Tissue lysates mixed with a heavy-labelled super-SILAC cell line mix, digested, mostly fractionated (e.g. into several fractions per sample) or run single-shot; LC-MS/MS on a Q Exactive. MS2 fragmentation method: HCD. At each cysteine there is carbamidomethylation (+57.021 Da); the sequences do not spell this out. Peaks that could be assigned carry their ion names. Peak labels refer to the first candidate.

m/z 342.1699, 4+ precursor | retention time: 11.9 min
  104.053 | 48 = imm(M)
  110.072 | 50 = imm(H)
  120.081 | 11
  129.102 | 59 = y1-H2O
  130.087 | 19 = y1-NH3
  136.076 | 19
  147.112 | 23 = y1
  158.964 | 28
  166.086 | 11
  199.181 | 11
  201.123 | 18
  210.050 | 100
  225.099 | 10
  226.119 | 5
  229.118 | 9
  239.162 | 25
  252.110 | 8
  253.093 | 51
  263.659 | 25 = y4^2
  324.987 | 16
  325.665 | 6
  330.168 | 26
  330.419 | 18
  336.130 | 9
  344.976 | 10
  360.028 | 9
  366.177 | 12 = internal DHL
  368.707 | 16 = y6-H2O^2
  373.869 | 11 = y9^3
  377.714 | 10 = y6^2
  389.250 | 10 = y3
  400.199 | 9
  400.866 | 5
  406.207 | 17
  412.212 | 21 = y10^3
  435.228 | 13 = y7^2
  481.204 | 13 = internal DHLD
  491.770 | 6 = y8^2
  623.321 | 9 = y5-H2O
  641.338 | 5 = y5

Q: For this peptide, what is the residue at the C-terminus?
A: Lysine, i.e. K.

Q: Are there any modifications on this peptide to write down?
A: No, none to report.

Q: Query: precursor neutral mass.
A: Applying (m/z − 1.00728) × 4 yields 1364.650 Da.

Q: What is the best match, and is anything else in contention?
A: MDHLDIDHNKK, probability 99%

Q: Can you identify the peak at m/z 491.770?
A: The ion y8^2 accounts for m/z 491.770: the last 8 residues (LDIDHNKK), charge 2+.